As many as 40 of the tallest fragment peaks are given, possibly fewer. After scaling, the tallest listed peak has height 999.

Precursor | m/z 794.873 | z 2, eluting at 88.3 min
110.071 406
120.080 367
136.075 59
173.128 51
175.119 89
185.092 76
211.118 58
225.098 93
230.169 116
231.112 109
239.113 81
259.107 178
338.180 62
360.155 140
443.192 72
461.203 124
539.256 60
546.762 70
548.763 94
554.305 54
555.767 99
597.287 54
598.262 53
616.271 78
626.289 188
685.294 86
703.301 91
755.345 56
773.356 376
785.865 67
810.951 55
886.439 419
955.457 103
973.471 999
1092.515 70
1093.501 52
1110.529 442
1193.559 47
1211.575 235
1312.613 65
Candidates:
#1 (ac)-SFTTHSIFSSNYR, 99%
Elemental formula: C71H101N19O23 | Monoisotopic mass: 1587.7318 Da | Cleavages seen: 10 of 12 | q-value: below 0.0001 | Residues the ladder does not order: S1-F2, S10-N11
Ion assignments:
mz,ion
110.071,immonium H
120.080,immonium F
136.075,immonium Y
175.119,y1
211.118,internal TH-CO
225.098,internal HS
239.113,internal TH
259.107,b2-H2O
338.180,y2
360.155,b3-H2O
461.203,b4-H2O
539.256,y4
546.762,y9-H2O++
555.767,y9++
597.287,y10-H2O++
598.262,b5-H2O
616.271,b5
626.289,y5
685.294,b6-H2O
703.301,b6
755.345,y6-H2O
773.356,y6
785.865,parent-H2O++
886.439,y7
955.457,y8-H2O
973.471,y8
1092.515,y9-H2O
1093.501,y9-NH3
1110.529,y9
1193.559,y10-H2O
1211.575,y10
1312.613,y11

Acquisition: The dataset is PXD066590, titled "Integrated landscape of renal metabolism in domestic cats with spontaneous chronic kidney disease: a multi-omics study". organism=Felis catus. Conditions of this sample: material: kidney medulla. Protease: trypsin. Instrument: Orbitrap Fusion Lumos.